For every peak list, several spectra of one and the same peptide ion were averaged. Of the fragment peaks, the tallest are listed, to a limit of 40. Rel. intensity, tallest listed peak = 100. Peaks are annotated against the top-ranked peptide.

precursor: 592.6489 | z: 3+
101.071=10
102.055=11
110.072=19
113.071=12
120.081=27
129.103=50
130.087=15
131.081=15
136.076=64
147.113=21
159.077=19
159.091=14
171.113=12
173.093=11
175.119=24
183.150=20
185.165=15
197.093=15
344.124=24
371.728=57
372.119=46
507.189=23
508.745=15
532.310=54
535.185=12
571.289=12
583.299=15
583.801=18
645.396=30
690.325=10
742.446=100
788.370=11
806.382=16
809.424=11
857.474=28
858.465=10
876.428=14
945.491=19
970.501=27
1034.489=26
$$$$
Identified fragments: 147.113 y1 +K | 532.310 y5 | 645.396 y6 +L | 742.446 y7 +P | 371.728 y7++ | 857.474 y8 +D | 159.077 b2 +GT | 806.382 b8 | 1034.489 b10 +LD | 129.103 y1-H2O | 130.087 y1-NH3 | 788.370 b8-H2O | 970.501 b10-CH4SO | 508.745 b10-H2O++ | 131.081 a2 | 171.113 LG internal | 858.465 y8 isotope
Candidates:
#1 GTSVRM[Oxidation]GTLDPLGTNIK, high
Formula: C74H130N22O26S
Theoretical neutral mass: 1774.9247 Da
Protein: High-affinity zinc uptake system protein ZnuA (znuA, P39172)
Location: 270-286
Order not shown by the fragments: G1-T2, S3-T8, G13-I16

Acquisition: In terms of species, the sample is from Escherichia coli. MS/MS fragmentation: HCD.